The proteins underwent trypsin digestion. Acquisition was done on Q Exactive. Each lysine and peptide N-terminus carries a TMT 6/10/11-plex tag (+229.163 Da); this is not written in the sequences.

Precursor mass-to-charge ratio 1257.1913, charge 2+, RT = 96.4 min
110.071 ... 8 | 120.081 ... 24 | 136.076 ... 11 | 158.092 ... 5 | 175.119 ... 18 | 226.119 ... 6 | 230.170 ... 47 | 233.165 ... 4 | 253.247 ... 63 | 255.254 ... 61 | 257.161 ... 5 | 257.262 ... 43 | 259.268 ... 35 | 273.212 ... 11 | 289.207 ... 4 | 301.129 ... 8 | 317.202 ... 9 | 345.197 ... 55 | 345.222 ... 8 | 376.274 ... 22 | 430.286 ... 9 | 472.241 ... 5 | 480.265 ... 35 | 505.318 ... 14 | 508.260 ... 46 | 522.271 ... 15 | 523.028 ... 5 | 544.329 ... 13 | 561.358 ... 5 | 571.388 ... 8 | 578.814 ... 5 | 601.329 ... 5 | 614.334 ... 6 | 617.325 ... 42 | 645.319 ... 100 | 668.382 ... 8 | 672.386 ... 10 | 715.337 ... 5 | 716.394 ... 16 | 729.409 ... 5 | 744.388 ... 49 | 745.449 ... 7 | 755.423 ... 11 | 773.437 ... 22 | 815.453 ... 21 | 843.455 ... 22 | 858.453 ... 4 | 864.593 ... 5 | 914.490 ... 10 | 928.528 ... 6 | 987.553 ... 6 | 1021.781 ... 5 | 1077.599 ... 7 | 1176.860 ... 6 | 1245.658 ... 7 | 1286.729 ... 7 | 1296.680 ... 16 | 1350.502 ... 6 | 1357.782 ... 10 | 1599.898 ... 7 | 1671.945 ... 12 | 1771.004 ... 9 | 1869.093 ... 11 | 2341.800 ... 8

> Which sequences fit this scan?
DYHVVAEIASVLSAEELLAVR - secure, 99%

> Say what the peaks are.
110.07 (imm H), 136.08 (imm Y), 158.09 (y1-NH3), 175.12 (y1), 230.17 (whole tag), 257.16 (y2-NH3), 301.13 (int(YH)), 317.20 (a1), 345.20 (b1), 345.22 (y3), 480.27 (a2), 508.26 (b2), 571.39 (y5), 617.33 (a3), 645.32 (b3), 716.39 (a4), 744.39 (b4), 843.46 (b5), 914.49 (b6), 987.55 (y9), 1286.73 (y12), 1296.68 (b10-H2O), 1357.78 (y13), 1599.90 (y15)